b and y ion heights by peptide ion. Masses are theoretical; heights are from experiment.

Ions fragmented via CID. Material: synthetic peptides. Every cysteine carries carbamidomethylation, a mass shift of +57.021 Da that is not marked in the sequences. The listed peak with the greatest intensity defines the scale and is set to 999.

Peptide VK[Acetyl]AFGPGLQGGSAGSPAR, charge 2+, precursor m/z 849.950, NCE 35
270.181	200	b2
341.218	360	b3
343.209	240	y3
430.241	100	y4
444.220	20	y10(2+)
487.262	210	y5
488.287	240	b4
500.762	20	y11(2+)
527.788	20	b11(2+)
545.308	200	b5
558.299	150	y6
571.304	10	b12(2+)
577.799	120	y13(2+)
606.822	160	b13(2+)
642.361	20	b6
645.331	100	y7
679.844	160	y15(2+)
699.382	50	b7
702.353	130	y8
715.363	200	y16(2+)
759.374	639	y9
800.416	140	y17(2+)
812.466	280	b8
887.433	539	y10
940.525	240	b9
997.547	60	b10
1000.517	110	y11
1054.568	40	b11
1057.538	60	y12
1141.600	60	b12
1154.591	839	y13
1211.613	999	y14
1212.637	809	b13
1269.659	50	b14
1356.691	150	b15
1358.681	480	y15
1429.718	450	y16
1524.781	40	b17

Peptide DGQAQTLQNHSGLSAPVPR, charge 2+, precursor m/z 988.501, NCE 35
301.114	20	b3
372.151	20	b4
468.293	240	y4
500.210	10	b5
539.330	180	y5
601.258	30	b6
626.362	300	y6
688.376	20	y13(2+)
714.342	40	b7
738.900	80	y14(2+)
739.446	110	y7
796.468	280	y8
802.929	70	y15(2+)
838.447	200	y16(2+)
842.400	40	b8
883.500	450	y9
902.477	30	y17(2+)
930.987	999	y18(2+)
956.443	50	b9
1020.559	340	y10
1093.502	180	b10
1134.601	440	y11
1180.534	130	b11
1237.556	30	b12
1262.660	400	y12
1350.640	220	b13
1375.744	230	y13
1437.672	90	b14
1476.792	200	y14
1508.709	130	b15
1604.850	30	y15
1605.762	20	b16
1675.887	20	y16
1704.830	170	b17

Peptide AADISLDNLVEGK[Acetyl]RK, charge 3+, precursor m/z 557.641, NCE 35
258.108	90	b3
371.193	80	b4
458.225	30	b5
493.293	10	y8(2+)
550.807	70	y9(2+)
607.349	120	y10(2+)
650.865	789	y11(2+)
707.407	200	y12(2+)
764.920	999	y13(2+)
800.378	40	b8

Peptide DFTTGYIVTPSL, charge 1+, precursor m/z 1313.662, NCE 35
417.234	20	y4
516.303	10	y5
629.387	30	y6
685.283	60	b6
798.367	170	b7
849.472	20	y8
897.435	240	b8
998.483	999	b9
1051.567	20	y10
1095.536	30	b10
1182.568	50	b11

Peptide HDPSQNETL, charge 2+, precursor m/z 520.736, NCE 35
233.150	320	y2
253.093	10	b2
340.143	30	b6(2+)
362.192	50	y3
404.665	60	b7(2+)
437.178	100	b4
455.188	999	b8(2+)
476.235	120	y4
565.237	180	b5
604.294	10	y5
679.279	100	b6
808.322	529	b7
909.370	260	b8

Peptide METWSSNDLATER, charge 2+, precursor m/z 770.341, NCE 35
261.090	53	b2
304.162	53	y2
362.138	118	b3
405.209	184	y3
409.704	26	y7(2+)
453.220	13	y8(2+)
476.246	276	y4
496.736	26	y9(2+)
548.217	92	b4
589.330	197	y5
635.249	145	b5
640.299	500	y11(2+)
704.357	237	y6
722.281	39	b6
818.400	381	y7
836.324	13	b7
905.432	749	y8
951.351	79	b8
992.464	999	y9
1064.435	92	b9
1135.472	79	b10
1178.544	289	y10
1236.520	39	b11
1279.591	210	y11
1365.563	66	b12
1408.634	13	y12

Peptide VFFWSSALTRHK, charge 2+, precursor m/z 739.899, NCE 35
247.144	145	b2
284.172	87	y2
394.213	203	b3
406.741	29	y7(2+)
440.273	130	y3
450.257	58	y8(2+)
541.320	275	y4
543.296	319	y9(2+)
580.292	174	b4
598.317	101	b10(2+)
616.830	999	y10(2+)
654.405	405	y5
667.324	304	b5
690.365	420	y11(2+)
725.442	405	y6
754.356	43	b6
812.474	521	y7
825.393	72	b7
899.506	767	y8
938.477	72	b8
1039.525	29	b9
1085.585	333	y9
1195.626	521	b10
1232.653	174	y10
1332.685	203	b11

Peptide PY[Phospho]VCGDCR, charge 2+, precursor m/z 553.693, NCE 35
175.119	30	y1
335.150	999	y2
341.090	270	b2
440.158	170	b3
450.177	20	y3
507.198	120	y4
600.189	90	b4
657.210	20	b5
667.229	170	y5
766.297	290	y6
772.237	909	b6
932.268	20	b7
1009.327	60	y7

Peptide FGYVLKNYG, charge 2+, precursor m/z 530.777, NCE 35
205.097	77	b2
239.103	96	y2
353.146	58	y3
368.160	365	b3
411.729	38	b7(2+)
428.732	173	y7(2+)
457.243	19	y8(2+)
467.229	384	b4
481.241	538	y4
493.261	519	b8(2+)
580.313	230	b5
594.325	999	y5
693.393	596	y6
708.408	96	b6
822.451	288	b7
856.456	230	y7
913.478	77	y8

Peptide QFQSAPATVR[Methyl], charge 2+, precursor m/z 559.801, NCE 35
189.135	300	y1
276.134	330	b2
279.174	40	y5(2+)
288.203	130	y2
358.208	40	y7(2+)
389.251	150	y3
404.193	300	b3
422.238	230	y8(2+)
460.288	110	y4
491.225	130	b4
495.772	120	y9(2+)
557.341	80	y5
628.378	500	y6
715.410	999	y7
730.352	30	b7
831.400	30	b8
843.468	699	y8
930.468	30	b9
990.537	20	y9

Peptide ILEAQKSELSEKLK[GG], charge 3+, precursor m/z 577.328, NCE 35
227.175	70	b2
261.156	20	y1
356.218	20	b3
359.708	20	y5(2+)
374.240	10	y2
416.250	30	y6(2+)
427.255	10	b4
450.245	20	b8(2+)
502.335	40	y3
506.787	30	b9(2+)
550.303	30	b10(2+)
555.314	20	b5
588.335	10	y9(2+)
631.377	50	y4
652.364	30	y10(2+)
678.872	20	b12(2+)
687.883	170	y11(2+)
718.409	100	y5
735.414	50	b13(2+)
752.404	999	y12(2+)
808.946	110	y13(2+)
831.493	20	y6
899.483	30	b8
1012.567	10	b9